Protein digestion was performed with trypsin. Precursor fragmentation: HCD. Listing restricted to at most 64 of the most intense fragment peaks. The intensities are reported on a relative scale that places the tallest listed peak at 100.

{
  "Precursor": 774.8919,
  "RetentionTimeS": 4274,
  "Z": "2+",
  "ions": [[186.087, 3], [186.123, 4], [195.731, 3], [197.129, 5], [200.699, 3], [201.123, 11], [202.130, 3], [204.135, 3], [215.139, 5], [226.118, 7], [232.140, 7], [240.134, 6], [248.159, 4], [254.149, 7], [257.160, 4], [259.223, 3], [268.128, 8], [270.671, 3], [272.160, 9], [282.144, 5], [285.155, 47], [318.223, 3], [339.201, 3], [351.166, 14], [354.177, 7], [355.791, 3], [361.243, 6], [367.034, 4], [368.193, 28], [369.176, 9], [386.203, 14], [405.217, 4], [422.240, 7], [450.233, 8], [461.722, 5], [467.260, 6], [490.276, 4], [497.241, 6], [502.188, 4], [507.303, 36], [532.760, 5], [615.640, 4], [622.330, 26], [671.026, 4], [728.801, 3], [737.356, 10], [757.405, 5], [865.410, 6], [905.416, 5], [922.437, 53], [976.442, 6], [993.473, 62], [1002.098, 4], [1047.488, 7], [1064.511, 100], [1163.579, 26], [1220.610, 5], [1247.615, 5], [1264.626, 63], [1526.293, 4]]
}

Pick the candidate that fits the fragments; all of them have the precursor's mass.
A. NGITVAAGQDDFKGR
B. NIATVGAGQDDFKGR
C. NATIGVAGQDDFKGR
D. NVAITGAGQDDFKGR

A, sequence NGITVAAGQDDFKGR.

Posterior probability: 99%
Peak assignments: 1064.511 -> y10, 1264.626 -> y12, 993.473 -> y9, 922.437 -> y8, 285.155 -> b3, 507.303 -> y4, 368.193 -> b4-H2O, 622.330 -> y5, 1163.579 -> y11, 386.203 -> b4, 201.123 -> TV internal, 737.356 -> y6, 272.160 -> GIT internal, 369.176 -> b4-NH3, 268.128 -> b3-NH3, 1047.488 -> y10-NH3, 232.140 -> y2, 254.149 -> GIT-H2O internal, 467.260 -> b5-H2O, 976.442 -> y9-NH3, 865.410 -> y7, 497.241 -> y9++, 905.416 -> y8-NH3, 215.139 -> IT internal, 532.760 -> y10++, 461.722 -> y8++, 197.129 -> IT-H2O internal, 257.160 -> a3, 490.276 -> y4-NH3, 186.123 -> KG internal, 186.087 -> GQ internal